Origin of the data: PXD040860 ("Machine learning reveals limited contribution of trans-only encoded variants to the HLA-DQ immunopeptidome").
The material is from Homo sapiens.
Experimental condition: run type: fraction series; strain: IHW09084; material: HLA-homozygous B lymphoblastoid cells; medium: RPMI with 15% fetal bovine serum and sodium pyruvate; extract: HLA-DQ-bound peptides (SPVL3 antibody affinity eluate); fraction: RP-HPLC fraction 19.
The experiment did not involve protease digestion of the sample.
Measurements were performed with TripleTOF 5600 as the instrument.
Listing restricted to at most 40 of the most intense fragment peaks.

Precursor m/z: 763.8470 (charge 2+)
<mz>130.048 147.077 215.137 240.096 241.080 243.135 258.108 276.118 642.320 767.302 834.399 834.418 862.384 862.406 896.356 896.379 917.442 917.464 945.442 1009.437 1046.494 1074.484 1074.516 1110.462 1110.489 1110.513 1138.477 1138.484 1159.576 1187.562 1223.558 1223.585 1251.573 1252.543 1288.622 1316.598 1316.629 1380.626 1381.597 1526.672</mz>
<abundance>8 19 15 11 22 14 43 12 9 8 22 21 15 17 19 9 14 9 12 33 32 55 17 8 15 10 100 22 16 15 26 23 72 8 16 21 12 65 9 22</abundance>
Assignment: LEENRGYM(ox)EIEQ (confidence 0.99)
Monoisotopic mass: 1525.6719 Da | Share of listed intensity explained: 50% | Bond coverage: 7 of 11 | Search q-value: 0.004 | Source protein: Keratinocyte-associated transmembrane protein 2 (KCT2, Q8NC54) | Residues: 169-180 | Order not shown by the fragments: L1-E2, E3-R5, G6-Y7
Ions assigned: 147.077: y1, 276.118: y2, 243.135: b2, 642.320: b5, 862.406: b7, 1009.437: b8, 1138.484: b9, 1251.573: b10, 1380.626: b11, 130.048: y1-NH3, 258.108: y2-H2O, 945.442: b8-CH4SO, 1074.484: b9-CH4SO, 1187.562: b10-CH4SO, 215.137: a2, 1110.489: a9, 1526.672: prec